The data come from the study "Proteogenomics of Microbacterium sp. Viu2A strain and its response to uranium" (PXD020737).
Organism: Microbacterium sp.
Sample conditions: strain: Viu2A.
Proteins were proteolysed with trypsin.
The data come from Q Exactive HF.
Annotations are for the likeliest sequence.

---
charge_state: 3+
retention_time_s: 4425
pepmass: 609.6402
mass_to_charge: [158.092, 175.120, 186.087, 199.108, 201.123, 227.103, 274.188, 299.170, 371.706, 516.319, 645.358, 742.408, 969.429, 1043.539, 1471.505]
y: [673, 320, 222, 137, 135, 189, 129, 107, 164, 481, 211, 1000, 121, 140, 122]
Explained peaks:
- a2, 158.092
- y1, 175.120
- b2, 186.087
- internal PE-CO, 199.108
- internal IS, 201.123
- internal PE, 227.103
- y2, 274.188
- b3, 299.170
- y6²⁺, 371.706
- y4, 516.319
- y5, 645.358
- y6, 742.408
- y9, 1043.539
Peptide matches:
#1 NAISNHFDSVPELEVR 0.99
Modified residues: none | Monoisotopic mass: 1825.8959 Da | Precursor error: +1.6 ppm | Bonds covered: 8 of 15 | Measured neutral mass: 1825.899 Da | Residues the ladder does not order: N1-A2, S4-F7, D8-V10, L13-E14